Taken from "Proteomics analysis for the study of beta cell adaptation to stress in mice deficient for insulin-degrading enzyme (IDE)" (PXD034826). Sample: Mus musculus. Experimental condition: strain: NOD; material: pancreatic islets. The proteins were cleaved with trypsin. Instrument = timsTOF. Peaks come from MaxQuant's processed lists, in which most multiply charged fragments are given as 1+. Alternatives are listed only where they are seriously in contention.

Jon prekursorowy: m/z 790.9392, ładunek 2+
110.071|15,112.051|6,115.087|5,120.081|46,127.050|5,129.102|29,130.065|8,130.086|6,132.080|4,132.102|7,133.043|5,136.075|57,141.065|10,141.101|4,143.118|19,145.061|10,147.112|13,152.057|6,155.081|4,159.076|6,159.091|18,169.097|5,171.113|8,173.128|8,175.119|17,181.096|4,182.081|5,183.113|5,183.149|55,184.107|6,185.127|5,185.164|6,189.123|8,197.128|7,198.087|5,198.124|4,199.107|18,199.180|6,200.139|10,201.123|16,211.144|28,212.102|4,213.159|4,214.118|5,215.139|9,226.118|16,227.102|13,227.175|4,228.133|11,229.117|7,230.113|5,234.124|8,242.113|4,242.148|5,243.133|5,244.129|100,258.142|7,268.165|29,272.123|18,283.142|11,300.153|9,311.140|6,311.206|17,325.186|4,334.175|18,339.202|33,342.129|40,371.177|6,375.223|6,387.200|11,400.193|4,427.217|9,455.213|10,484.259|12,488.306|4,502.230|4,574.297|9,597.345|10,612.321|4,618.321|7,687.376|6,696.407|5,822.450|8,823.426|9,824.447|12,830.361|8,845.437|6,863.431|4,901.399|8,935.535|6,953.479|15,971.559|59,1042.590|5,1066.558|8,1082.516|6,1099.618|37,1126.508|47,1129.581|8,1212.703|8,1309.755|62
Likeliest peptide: [+57.0215]-DVPLGAPLC[+57.0215]IIVEK
Chance of being right: 0.60
Alternative assignments: D[+57.0215]VPLGAPLC[+57.0215]IIVEK (0.10)
Precursor neutral mass: 1579.864 Da
Peaks accounted for, assuming the first: 147.112 y1 | 375.223 y3 | 488.306 y4 | 971.559 y8 | 1042.590 y9 | 1099.618 y10 | 1212.703 y11 | 1309.755 y12 | 272.123 b2 | 129.102 y1-18 | 130.086 y1-17 | 258.142 y2-18 | 696.407 y13-17(2+) | 145.061 a1 | 244.129 a2 | 226.118 internal GAP | 242.148 internal LGA | 268.165 internal PLG | 339.202 internal PLGA | 371.177 internal PLC[+57.0215] | 484.259 internal PLC[+57.0215]I | 597.345 internal PLC[+57.0215]II | 133.043 imm(C(cam))